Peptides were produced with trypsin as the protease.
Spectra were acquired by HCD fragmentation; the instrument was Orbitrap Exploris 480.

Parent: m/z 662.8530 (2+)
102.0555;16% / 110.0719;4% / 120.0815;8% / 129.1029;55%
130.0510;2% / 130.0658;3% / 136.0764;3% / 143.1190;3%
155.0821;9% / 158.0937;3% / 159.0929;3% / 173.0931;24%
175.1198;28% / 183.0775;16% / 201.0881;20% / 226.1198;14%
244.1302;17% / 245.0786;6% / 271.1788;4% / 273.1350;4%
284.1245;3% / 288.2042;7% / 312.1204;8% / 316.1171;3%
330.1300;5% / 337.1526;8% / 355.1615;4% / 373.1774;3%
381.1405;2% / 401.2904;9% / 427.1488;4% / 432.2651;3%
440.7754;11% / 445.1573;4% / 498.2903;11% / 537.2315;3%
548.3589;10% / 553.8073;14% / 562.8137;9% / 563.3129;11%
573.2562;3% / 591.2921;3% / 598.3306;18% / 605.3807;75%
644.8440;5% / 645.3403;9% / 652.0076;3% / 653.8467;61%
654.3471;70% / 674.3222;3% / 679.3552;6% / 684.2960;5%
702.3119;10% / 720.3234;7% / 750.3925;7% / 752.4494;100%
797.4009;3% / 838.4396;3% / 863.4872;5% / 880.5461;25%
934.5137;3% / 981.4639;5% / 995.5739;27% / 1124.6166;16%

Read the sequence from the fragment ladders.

The precursor m/z of 662.8530 at charge 2+ translates to a neutral mass of 1323.691 Da.

Reading the y ions from the C-terminus, with water plus a proton (19.018) as the start:
y1 175.1198: +156.1020 = R
y2 288.2042: +113.0844 = L/I
y3 401.2904: +113.0862 = L/I
y4 548.3589: +147.0685 = F
y5 605.3807: +57.0218 = G
y6 752.4494: +147.0687 = F
y7 880.5461: +128.0967 = K
y8 995.5739: +115.0278 = D
y9 1124.6166: +129.0427 = E
From the final y ion to the whole peptide (MH+): 200.08 = a gap, perhaps A + E

From the N-terminus, the b series, with one proton (1.007) as its origin:
b2 201.0881: +200.0808 = a gap, perhaps A + E, or C + P
b3 330.1300: +129.0419 = E
b4 445.1573: +115.0273 = D
b5 573.2562: +128.0989 = K
b6 720.3234: +147.0672 = F

Result: [200.0808]EDKFGFLLR, incomplete where a mass is shown. I and L are not distinguished.

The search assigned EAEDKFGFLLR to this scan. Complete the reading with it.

- EA: calculated 200.080, observed 200.0808
Peptide mass: 1323.682 Da (calculated).

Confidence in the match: firm
Ions assigned:
- 175.12: y_1
- 288.20: y_2
- 401.29: y_3
- 548.36: y_4
- 605.38: y_5
- 752.45: y_6
- 880.55: y_7
- 440.78: y_7++
- 995.57: y_8
- 498.29: y_8++
- 1124.62: y_9
- 562.81: y_9++
- 598.33: y_10++
- 201.09: b_2
- 330.13: b_3
- 445.16: b_4
- 573.26: b_5
- 720.32: b_6
- 158.09: y_1-NH3
- 271.18: y_2-NH3
- 432.27: y_7-NH3++
- 553.81: y_9-H2O++
- 183.08: b_2-H2O
- 312.12: b_3-H2O
- 427.15: b_4-H2O
- 702.31: b_6-H2O
- 102.06: a_1
- 173.09: a_2
- 653.85: parent-H2O++
- 244.13: internal-DK
- 245.08: internal-ED
- 316.12: internal-AED
- 120.08: Imm-F
- 563.31: y_9++ 13C
- 654.35: parent-H2O++ 13C